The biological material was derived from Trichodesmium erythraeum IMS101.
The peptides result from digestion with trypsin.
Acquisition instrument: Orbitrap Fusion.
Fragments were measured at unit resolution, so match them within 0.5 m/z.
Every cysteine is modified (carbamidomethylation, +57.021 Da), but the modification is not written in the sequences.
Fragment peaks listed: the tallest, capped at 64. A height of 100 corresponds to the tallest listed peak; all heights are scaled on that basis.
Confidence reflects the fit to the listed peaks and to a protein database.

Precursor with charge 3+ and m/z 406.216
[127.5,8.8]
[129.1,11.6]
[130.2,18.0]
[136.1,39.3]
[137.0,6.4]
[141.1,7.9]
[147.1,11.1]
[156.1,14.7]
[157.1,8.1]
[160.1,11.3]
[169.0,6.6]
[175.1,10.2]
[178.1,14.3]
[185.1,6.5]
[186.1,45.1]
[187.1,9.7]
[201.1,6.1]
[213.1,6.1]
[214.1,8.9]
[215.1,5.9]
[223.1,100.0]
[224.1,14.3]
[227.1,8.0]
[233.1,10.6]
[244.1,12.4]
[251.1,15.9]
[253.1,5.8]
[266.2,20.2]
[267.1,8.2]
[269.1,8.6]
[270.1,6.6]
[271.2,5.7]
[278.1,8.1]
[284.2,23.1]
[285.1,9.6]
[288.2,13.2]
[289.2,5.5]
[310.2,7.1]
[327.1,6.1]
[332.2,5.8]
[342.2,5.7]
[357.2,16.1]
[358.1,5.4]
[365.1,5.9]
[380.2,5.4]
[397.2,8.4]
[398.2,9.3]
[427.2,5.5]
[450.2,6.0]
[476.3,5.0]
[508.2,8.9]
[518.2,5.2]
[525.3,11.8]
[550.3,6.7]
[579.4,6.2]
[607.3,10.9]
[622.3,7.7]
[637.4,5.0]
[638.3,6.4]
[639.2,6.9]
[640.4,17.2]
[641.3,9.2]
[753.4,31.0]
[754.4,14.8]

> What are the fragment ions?
m/z 147.1: y1
m/z 284.2: y2
m/z 397.2: y3
m/z 525.3: y4
m/z 640.4: y5
m/z 753.4: y6
m/z 251.1: b2
m/z 365.1: b3
m/z 129.1: y1-H2O
m/z 266.2: y2-H2O
m/z 380.2: y3-NH3
m/z 233.1: b2-H2O
m/z 223.1: a2
m/z 136.1: Y immonium
m/z 641.3: y5 M+1
m/z 754.4: y6 M+1

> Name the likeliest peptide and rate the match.
SYNVLDQLHK
Estimated confidence: almost certain, 99%

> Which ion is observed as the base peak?
That peak, m/z 223.1, is a2: the first 2 residues (SY), charge 1+, minus CO.

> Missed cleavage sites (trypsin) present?
None were missed.

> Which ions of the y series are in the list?
y1, y2, y3, y4, y5 and y6.